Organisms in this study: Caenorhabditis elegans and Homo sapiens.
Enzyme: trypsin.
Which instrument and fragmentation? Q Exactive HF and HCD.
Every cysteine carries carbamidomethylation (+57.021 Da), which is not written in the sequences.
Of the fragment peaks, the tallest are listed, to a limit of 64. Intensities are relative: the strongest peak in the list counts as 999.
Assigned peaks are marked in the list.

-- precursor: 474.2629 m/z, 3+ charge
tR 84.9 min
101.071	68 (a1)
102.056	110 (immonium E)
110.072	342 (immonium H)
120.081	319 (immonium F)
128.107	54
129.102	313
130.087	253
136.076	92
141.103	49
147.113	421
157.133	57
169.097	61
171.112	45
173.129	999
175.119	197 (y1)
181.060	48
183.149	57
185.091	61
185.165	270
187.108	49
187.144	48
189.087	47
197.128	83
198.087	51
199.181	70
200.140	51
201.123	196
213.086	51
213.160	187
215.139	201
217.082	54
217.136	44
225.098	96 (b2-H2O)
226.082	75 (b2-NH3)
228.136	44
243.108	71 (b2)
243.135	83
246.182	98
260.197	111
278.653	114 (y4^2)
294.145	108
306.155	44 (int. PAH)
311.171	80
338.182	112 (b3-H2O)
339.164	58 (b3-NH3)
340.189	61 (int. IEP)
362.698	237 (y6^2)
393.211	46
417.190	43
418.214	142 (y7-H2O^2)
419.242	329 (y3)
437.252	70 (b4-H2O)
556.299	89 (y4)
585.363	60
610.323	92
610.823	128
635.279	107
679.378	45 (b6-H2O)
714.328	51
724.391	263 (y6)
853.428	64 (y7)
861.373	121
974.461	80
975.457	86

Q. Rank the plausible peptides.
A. QNIVIEPAHPFR
Chance of being right: 0.99

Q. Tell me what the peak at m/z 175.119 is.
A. m/z: 175.119 | Ion: y1 | Description: the last residue (R), charge 1+

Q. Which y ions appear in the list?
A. y1, y3, y4, y6 and y7.

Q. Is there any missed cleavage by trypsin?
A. No missed sites.

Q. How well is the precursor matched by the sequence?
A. We calculate m/z 474.2614, so the error is +3.2 ppm.